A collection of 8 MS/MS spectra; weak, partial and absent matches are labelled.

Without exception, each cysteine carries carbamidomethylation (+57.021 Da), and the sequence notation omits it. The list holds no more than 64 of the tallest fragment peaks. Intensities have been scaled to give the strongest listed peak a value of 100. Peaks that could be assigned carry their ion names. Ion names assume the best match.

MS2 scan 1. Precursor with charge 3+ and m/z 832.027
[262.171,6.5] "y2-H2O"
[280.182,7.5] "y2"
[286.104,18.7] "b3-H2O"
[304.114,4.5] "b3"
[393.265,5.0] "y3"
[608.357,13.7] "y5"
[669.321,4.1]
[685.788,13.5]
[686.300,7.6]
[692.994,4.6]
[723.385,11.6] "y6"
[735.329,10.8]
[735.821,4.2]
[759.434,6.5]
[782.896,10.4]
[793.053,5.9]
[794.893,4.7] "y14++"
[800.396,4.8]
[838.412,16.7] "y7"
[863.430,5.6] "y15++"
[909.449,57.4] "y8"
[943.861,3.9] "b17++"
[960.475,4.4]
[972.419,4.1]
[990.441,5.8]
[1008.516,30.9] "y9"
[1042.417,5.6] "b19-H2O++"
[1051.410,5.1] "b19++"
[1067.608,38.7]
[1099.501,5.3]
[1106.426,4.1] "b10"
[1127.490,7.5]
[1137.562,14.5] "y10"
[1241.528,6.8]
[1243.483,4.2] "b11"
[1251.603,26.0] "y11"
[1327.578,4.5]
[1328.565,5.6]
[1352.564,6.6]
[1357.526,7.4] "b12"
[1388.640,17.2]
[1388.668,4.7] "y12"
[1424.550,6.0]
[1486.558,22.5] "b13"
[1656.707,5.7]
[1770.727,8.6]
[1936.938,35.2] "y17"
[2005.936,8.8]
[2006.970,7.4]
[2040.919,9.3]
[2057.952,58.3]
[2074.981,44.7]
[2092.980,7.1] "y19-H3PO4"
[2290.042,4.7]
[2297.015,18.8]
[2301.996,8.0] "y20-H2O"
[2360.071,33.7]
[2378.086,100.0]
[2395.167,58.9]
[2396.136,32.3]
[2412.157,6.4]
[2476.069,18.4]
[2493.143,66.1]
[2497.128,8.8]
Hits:
1. SSESS(ph)PNHSLHNEVADDSQLEK(+4)	good
2. SSES(ph)SPNHSLHNEVADDSQLEK(+4)	speculative
Same sequence; the site is what is uncertain.
Bonds covered: 14 of 21 | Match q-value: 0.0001 | From protein: Kinase D-interacting substrate of 220 kDa (KIDINS220, Q9ULH0) | Observed mass: 2493.059 Da

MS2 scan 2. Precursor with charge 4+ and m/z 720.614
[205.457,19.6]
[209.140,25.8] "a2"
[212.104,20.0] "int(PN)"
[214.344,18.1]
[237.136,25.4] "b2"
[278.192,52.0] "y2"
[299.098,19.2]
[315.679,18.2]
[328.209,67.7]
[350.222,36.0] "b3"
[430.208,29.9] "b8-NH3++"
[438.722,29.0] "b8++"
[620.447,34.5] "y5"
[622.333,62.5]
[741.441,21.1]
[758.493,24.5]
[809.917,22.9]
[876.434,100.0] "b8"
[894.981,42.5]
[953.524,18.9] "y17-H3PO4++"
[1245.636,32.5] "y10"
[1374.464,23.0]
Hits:
1. HVLPNSNNVGITDCLLEESS(ph)PK(+4)LPR(+6)	fair
2. HVLPNSNNVGITDCLLEES(ph)SPK(+4)LPR(+6)	speculative
Same sequence; the site is what is uncertain.
From protein: G2/M phase-specific E3 ubiquitin-protein ligase (G2E3, Q7L622) | Observed mass: 2878.427 Da

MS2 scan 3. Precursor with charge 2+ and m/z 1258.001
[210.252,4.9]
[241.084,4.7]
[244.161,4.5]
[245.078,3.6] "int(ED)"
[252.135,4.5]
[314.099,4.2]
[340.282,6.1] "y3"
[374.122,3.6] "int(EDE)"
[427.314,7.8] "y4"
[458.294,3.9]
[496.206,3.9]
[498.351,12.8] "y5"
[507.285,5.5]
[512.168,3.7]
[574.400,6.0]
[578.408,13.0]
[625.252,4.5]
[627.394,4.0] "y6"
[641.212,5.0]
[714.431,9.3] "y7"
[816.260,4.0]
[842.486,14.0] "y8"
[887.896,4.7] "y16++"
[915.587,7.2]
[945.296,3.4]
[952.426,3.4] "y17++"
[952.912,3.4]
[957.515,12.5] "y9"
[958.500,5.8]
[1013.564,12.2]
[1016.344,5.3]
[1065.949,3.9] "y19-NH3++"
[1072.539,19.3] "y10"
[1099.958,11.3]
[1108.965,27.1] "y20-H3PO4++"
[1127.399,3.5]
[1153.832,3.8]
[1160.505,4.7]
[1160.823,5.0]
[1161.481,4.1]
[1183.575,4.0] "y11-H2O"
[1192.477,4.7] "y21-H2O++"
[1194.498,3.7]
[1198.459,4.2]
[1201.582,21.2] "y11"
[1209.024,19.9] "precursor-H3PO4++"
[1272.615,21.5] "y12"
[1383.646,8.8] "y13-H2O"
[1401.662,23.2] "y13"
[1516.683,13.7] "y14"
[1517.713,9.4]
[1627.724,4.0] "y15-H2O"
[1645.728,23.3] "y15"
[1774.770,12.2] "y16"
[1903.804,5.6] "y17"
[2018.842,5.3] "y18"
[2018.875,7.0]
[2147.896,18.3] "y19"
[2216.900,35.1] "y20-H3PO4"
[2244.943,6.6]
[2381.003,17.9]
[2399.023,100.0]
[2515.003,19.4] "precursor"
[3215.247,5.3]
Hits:
1. LSS(ph)EDEEEDEAEDDQSEASGK(+4)K(+4)	good
2. LS(ph)SEDEEEDEAEDDQSEASGK(+4)K(+4)	speculative
Same sequence; the site is what is uncertain.
Bonds covered: 17 of 21 | From protein: Neuroguidin (NGDN, Q8NEJ9) | Observed mass: 2513.987 Da

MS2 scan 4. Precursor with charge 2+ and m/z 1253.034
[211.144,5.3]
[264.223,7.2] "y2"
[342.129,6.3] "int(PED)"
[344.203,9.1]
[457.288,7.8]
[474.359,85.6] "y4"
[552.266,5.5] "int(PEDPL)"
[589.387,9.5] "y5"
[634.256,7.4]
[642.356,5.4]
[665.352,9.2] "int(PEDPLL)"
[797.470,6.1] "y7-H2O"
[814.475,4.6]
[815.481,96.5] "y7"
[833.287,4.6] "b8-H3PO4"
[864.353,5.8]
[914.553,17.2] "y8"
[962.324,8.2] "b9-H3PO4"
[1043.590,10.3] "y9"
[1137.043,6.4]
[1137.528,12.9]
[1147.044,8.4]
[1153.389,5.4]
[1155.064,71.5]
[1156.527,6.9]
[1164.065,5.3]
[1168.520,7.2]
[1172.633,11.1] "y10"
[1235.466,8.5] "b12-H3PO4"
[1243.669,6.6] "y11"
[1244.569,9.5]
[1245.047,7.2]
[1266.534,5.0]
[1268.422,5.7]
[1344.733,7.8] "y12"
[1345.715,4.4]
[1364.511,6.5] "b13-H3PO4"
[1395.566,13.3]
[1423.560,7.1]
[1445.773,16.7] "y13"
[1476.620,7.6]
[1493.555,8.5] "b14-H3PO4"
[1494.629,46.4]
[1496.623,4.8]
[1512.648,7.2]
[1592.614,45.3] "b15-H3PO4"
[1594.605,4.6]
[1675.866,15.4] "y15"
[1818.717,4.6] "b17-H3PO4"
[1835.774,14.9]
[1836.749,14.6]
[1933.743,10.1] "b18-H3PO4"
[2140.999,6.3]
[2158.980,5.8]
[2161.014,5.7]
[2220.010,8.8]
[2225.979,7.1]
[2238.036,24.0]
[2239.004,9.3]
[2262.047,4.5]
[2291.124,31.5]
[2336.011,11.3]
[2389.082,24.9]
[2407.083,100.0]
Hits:
1. VSGDS(ph)S(ph)HTETTAEEVPEDPLLK(+4)	speculative
2. VS(ph)GDS(ph)SHTETTAEEVPEDPLLK(+4)	speculative
3. VS(ph)GDSS(ph)HTETTAEEVPEDPLLK(+4)	speculative
Same sequence; the site is what is uncertain.
From protein: BCL-6 corepressor (BCOR, Q6W2J9) | Observed mass: 2504.053 Da

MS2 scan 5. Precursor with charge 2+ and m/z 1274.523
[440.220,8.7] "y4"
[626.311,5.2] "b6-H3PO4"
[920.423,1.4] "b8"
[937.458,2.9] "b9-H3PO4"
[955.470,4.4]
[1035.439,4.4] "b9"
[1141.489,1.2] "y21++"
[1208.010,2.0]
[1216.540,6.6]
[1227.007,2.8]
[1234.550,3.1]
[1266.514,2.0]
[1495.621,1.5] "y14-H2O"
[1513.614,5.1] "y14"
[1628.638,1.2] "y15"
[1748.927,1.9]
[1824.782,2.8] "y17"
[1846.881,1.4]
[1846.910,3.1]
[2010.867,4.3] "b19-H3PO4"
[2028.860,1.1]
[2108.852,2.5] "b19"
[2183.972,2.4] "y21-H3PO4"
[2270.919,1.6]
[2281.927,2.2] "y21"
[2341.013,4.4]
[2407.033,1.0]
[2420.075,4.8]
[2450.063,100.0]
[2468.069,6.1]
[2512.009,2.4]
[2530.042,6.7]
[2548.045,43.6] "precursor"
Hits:
1. HEAGR(+6)S(ph)PVDSLSSCSSSYDGSDR(+6)	tentative
Observed mass: 2547.031 Da

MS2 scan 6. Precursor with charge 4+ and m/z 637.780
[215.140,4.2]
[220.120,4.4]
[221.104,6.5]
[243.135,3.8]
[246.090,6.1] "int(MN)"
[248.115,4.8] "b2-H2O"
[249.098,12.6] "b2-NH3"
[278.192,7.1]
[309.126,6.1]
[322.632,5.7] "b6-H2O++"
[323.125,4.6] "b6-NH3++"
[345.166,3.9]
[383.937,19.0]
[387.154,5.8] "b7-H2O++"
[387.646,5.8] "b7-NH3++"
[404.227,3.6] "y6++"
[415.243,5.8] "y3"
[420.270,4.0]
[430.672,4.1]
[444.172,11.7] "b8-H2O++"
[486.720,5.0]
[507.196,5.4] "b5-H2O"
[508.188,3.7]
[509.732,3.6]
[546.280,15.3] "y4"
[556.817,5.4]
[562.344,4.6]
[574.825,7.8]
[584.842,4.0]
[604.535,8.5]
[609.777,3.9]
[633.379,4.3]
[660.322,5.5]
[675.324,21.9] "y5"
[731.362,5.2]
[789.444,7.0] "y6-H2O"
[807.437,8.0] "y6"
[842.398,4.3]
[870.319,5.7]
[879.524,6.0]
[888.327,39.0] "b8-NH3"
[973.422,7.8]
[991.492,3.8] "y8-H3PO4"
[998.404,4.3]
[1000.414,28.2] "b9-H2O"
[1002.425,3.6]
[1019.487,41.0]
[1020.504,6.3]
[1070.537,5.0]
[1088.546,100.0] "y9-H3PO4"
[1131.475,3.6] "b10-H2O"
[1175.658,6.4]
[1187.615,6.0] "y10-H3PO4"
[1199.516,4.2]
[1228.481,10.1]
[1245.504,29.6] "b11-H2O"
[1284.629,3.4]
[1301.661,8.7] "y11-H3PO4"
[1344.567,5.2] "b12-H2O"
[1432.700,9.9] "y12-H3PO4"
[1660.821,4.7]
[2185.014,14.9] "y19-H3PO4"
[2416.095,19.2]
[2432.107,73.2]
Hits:
1. QHSGDHENLMNVPS(ph)DK(+4)EMFSR(+6)	firm
Bonds covered: 4 of 20 | From protein: Phosphoprotein associated with glycosphingolipid-enriched microdomains 1 (PAG1, Q9NWQ8) | Observed mass: 2547.091 Da

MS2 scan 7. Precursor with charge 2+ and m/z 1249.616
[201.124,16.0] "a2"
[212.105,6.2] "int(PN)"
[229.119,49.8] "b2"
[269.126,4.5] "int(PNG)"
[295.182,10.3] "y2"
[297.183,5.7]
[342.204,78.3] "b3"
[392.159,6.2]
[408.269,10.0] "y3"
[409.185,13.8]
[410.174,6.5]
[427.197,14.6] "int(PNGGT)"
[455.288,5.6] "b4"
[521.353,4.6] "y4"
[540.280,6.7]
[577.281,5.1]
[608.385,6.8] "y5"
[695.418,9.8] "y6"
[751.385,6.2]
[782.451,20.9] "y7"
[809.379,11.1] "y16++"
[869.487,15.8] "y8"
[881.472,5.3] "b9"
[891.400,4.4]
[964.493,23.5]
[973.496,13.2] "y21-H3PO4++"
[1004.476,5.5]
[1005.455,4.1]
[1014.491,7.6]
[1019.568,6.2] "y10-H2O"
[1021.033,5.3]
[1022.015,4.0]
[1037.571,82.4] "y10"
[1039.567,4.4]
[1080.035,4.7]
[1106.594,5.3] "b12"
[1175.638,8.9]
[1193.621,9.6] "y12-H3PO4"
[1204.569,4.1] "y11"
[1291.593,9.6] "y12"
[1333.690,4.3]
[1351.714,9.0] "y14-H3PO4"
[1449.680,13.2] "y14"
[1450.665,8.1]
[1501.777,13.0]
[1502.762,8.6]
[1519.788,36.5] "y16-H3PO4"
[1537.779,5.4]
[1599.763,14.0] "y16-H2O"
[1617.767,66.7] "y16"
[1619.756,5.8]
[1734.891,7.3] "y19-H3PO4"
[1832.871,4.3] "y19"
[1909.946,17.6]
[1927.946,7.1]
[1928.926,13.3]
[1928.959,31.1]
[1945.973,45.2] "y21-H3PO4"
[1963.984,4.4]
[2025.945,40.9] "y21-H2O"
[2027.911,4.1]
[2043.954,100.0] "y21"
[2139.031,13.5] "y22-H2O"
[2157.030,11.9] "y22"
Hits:
1. DLILPNGGTPAGTSS(ph)PASSSSLLNR(+6)	firm
Bonds covered: 17 of 24 | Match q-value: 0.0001 | From protein: Sorting nexin-30 (SNX30, Q5VWJ9) | Observed mass: 2497.217 Da

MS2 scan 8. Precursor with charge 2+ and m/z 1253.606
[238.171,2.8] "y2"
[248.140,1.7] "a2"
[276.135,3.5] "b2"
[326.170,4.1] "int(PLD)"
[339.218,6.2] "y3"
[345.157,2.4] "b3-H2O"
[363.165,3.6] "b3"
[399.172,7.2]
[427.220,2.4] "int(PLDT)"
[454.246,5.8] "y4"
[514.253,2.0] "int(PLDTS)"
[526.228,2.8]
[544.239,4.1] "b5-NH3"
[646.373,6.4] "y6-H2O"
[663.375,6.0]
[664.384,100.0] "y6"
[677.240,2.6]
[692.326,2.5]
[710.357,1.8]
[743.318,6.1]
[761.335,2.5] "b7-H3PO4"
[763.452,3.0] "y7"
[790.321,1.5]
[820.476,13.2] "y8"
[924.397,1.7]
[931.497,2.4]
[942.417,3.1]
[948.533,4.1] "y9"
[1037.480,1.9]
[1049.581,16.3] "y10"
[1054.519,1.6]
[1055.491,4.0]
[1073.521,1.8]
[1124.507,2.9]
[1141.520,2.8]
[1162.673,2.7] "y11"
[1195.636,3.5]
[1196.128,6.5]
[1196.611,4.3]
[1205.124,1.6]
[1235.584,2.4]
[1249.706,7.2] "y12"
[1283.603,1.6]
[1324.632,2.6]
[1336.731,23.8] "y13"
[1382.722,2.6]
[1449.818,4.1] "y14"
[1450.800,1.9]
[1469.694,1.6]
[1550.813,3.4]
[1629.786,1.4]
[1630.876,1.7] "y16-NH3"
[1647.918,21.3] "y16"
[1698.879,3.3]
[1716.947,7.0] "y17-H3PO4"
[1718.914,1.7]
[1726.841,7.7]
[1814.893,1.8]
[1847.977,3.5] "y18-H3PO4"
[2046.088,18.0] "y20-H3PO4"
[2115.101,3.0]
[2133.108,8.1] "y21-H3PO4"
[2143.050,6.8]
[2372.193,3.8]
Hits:
1. QFSPTMS(ph)PTLSSITQGVPLDTSK(+4)	firm
Bonds covered: 15 of 22 | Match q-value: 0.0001 | From protein: CREB-regulated transcription coactivator 2 (CRTC2, Q53ET0) | Observed mass: 2505.197 Da

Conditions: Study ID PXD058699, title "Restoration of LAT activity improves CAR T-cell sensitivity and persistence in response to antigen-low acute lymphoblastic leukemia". Species sampled: Homo sapiens. The digesting enzyme was trypsin. Instrument = Q Exactive HF-X. Note that fragments of known charge are reported as if singly charged.